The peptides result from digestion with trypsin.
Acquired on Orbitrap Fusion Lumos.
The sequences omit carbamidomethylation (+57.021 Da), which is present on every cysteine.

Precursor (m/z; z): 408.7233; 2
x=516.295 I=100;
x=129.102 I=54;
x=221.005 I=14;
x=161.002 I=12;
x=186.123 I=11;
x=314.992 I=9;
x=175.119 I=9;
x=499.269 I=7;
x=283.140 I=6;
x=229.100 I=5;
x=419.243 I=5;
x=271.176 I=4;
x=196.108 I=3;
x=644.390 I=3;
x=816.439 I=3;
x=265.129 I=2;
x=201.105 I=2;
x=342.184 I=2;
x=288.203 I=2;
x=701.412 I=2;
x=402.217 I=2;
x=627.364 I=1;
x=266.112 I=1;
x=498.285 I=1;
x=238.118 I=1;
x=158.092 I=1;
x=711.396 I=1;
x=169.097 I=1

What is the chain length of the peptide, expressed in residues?
Residue count: 7.

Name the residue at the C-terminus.
Arginine [R].

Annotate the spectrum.
175.119 → y1
288.203 → y2
419.243 → y3
516.295 → y4
644.390 → y5
701.412 → y6
158.092 → y1-NH3
271.176 → y2-NH3
402.217 → y3-NH3
498.285 → y4-H2O
499.269 → y4-NH3
627.364 → y5-NH3
283.140 → b3-H2O
816.439 → precursor
186.123 → GK internal
201.105 → PM-CO internal
229.100 → PM internal
342.184 → PML internal

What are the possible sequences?
DGKPMLR
Match confidence: 0.99

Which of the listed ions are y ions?
y1, y2, y3, y4, y5 and y6.

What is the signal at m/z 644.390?
The identity of the m/z 644.390 peak is y5: the last 5 residues (KPMLR), charge 1+.

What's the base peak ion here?
Assignment for m/z 516.295: y4, i.e. the last 4 residues (PMLR), charge 1+.